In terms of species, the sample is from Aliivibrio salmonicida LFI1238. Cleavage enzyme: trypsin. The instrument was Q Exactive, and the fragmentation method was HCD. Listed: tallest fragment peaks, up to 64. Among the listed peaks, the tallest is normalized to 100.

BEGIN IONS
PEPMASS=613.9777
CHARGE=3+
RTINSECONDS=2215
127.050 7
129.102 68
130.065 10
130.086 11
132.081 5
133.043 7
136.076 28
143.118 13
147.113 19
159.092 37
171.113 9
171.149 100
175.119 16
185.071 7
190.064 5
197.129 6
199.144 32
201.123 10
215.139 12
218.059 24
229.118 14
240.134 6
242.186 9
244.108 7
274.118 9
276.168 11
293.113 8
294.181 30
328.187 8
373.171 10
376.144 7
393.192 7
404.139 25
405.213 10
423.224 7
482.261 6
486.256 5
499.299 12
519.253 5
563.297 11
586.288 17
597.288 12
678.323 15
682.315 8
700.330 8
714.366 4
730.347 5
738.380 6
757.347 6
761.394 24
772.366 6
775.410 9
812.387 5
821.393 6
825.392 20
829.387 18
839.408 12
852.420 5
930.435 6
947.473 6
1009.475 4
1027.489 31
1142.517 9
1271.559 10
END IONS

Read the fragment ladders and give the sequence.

Precursor: m/z 613.9777; charge: 3+; neutral mass: 1838.911 Da.

y ladder as read from the C-terminus, with water plus a proton (19.018) as the base:
y1 147.113: +128.095 = K
y2 294.181: +147.068 = F
y3 423.224: +129.043 = E
y4 586.288: +163.064 = Y
y5 772.366: +186.078 = W
y6 829.387: +57.021 = G
y7 930.435: +101.048 = T
y8 1027.489: +97.054 = P
y9 1142.517: +115.028 = D
y10 1271.559: +129.042 = E
Taking the last y ion from MH+ leaves 568.36 = an unresolved gap

Take a proton (1.007) as the start and read the b series from the N-terminus:
b2 199.144: +198.137 = a mass that would fit V + V
b3 328.187: +129.043 = E

Given the precursor mass, the b ion at 328.187 and the y ion at 1271.559 break bonds that are 241.18 apart: a gap (could be K + L/I, in either order)

So far the sequence reads <198.137>E<241.18>EDPTGWYEFK, with masses in place of the unread parts.

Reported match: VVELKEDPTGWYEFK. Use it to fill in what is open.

Gap 198.137 -> VV (198.137)
Gap 241.18 -> LK (241.179)
Peptide mass: 1838.909 Da (calculated).

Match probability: 0.99
Peak labels: 129.102 is y1-H2O; 130.086 is y1-NH3; 136.076 is imm Y; 147.113 is y1; 159.092 is imm W; 171.149 is a2; 199.144 is b2; 201.123 is internal VE-CO; 229.118 is internal VE; 242.186 is internal LK; 244.108 is internal GW; 293.113 is internal YE; 294.181 is y2; 328.187 is b3; 373.171 is internal KED; 405.213 is y3-H2O; 423.224 is y3; 486.256 is internal LKED; 586.288 is y4; 700.330 is y11++; 772.366 is y5; 812.387 is y13-H2O++; 821.393 is y13++; 829.387 is y6; 930.435 is y7; 1009.475 is y8-H2O; 1027.489 is y8; 1142.517 is y9; 1271.559 is y10